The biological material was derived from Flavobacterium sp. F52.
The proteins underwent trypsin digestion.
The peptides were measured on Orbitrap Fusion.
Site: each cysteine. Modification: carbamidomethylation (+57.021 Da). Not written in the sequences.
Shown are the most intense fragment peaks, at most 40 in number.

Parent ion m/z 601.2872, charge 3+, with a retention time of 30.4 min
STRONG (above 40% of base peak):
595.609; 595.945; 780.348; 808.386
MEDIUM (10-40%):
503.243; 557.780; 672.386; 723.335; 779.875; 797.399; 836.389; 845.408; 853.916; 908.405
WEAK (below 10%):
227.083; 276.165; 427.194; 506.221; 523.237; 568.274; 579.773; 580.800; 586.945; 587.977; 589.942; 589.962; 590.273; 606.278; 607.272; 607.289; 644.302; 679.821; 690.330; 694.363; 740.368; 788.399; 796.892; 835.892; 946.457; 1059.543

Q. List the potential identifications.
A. WGLSAELHQPDYETR
Match confidence: 99%

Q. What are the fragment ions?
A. 276.165 (y2) | 503.243 (b9-17^2) | 523.237 (y8^2) | 568.274 (y4) | 579.773 (y9^2) | 595.609 (p-17^3) | 595.945 (p-17^3 isotope) | 644.302 (b6) | 679.821 (y11^2) | 723.335 (y12^2) | 779.875 (y13^2) | 780.348 (y6) | 808.386 (y14^2) | 908.405 (y7)

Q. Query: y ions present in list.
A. y2, y4, y6, y7, y8, y9, y11, y12, y13 and y14.

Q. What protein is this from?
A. Chromosomal replication initiator protein DnaA (dnaA, A0A1G5I4A6, Flavobacterium anhuiense), residues 296 to 310.

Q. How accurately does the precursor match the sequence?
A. The calculated value is m/z 601.2883, and the resulting error is -1.9 ppm.